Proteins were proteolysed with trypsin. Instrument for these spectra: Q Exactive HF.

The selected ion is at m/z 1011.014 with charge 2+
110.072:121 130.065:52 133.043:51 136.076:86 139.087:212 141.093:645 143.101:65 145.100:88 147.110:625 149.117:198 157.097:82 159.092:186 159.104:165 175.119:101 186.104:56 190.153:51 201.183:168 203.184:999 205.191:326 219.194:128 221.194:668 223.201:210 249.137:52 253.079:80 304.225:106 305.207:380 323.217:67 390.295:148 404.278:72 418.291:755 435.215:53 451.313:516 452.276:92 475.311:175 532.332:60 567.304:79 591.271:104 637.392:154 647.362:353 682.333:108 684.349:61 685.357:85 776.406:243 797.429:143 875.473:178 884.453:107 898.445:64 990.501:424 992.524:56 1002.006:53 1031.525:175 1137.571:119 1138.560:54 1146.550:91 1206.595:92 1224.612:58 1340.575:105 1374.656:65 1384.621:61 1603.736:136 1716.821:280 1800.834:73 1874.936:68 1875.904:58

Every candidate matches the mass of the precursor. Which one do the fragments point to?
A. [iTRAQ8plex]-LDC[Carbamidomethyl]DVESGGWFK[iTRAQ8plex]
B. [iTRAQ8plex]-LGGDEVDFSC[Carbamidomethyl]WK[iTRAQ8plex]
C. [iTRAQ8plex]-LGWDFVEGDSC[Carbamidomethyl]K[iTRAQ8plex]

Result: B, [iTRAQ8plex]-LGGDEVDFSC[Carbamidomethyl]WK[iTRAQ8plex]. How many b and y ions does each candidate match? 3 for A, 18 for B and 4 for C.

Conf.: very strong, 99%
Matched peaks: 133.043 = imm(C(cam)); 159.092 = imm(W); 390.295 = a1; 418.291 = b1; 451.313 = y1; 475.311 = b2; 532.332 = b3; 637.392 = y2; 647.362 = b4; 776.406 = b5; 797.429 = y3; 875.473 = b6; 884.453 = y4; 990.501 = b7; 1002.006 = prec-H2O^2; 1031.525 = y5; 1137.571 = b8; 1146.550 = y6; 1206.595 = b9-H2O; 1224.612 = b9; 1374.656 = y8; 1384.621 = b10; 1603.736 = y11